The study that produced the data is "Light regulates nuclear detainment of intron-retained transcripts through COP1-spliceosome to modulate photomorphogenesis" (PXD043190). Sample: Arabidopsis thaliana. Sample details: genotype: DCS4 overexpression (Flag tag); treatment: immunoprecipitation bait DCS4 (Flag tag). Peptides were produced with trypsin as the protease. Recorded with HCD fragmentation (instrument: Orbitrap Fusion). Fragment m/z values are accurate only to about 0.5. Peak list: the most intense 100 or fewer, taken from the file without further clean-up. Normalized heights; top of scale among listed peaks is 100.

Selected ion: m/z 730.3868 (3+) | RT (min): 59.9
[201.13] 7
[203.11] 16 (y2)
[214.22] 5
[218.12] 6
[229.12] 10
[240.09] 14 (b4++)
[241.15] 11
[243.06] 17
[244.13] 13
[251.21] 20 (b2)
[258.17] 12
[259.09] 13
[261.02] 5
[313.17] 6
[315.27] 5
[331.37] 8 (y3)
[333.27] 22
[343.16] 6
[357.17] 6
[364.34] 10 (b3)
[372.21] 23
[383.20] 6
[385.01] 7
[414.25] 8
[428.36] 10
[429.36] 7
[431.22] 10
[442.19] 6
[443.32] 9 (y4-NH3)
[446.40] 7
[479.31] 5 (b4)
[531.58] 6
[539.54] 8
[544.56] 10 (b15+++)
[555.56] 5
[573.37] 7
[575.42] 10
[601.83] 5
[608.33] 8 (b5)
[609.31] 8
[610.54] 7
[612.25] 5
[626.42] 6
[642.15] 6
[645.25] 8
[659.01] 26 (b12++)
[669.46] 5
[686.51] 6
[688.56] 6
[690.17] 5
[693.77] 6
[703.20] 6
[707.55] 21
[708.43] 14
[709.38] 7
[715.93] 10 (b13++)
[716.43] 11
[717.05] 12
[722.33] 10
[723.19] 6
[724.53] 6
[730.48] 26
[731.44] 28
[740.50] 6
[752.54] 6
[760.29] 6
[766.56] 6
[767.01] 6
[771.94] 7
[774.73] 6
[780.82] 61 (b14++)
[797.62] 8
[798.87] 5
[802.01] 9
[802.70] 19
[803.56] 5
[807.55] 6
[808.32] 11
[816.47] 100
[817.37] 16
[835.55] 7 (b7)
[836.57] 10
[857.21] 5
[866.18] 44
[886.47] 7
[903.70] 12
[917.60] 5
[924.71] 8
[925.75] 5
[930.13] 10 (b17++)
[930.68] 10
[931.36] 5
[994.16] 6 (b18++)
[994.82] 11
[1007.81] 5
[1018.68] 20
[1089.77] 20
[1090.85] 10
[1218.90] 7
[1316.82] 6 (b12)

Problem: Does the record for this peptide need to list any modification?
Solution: Modifications to report: none.

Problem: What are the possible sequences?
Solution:
- LHLDEVKPEGVVNEAVEQIA (99%)

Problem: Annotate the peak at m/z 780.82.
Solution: The signal at m/z 780.82 is annotated b14++: the first 14 residues (LHLDEVKPEGVVNE), charge 2+.

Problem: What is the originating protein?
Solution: CobW C-terminal domain-containing protein (At1g80480, A0A654ESB2), residues 222 to 241; number of other genes with the same peptide: 2.

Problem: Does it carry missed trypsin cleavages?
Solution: It has none.